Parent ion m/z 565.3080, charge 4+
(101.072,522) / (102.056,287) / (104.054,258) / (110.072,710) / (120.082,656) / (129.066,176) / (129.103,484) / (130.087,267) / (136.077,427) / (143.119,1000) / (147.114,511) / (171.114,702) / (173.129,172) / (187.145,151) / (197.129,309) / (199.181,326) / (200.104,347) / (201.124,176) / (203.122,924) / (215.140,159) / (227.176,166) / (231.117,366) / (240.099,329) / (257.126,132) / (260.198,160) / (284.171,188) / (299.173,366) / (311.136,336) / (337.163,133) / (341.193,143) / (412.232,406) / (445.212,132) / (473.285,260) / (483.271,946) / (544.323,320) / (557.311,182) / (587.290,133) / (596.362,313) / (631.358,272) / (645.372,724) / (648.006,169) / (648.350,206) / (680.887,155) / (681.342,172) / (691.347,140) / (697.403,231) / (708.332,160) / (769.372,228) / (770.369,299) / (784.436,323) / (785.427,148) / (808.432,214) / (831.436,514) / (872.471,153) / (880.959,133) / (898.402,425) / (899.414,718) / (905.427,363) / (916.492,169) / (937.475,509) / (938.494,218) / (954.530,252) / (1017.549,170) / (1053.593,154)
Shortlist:
1. VAQQAVDADVHAVGISTLAAGHK (0.99)
Formula: C97H160N30O32 | Mass error: +9.5 ppm | Share of listed intensity explained: 44% | Bond coverage: 16 of 22 | Protein's organism: Homo sapiens | Order taken from the database: V1-A2, A5-V6, D7-D9, H11-V13
Ion assignments:
147.114  y1
284.171  y2
341.193  y3
412.232  y4
483.271  y5
596.362  y6
697.403  y7
784.436  y8
954.530  y10
631.358  y13(2+)
680.887  y14(2+)
831.436  y17(2+)
916.492  y19(2+)
171.114  b2
299.173  b3
681.342  b14(2+)
129.103  y1-H2O
130.087  y1-NH3
143.119  a2
200.104  int AAG
337.163  int AAGH
101.072  immonium Q
110.072  immonium H

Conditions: The biological source of the sample is Homo sapiens. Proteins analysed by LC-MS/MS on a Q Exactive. Sample details: method: Q Exactive, LC-MS/MS. Peptide fragmentation: HCD.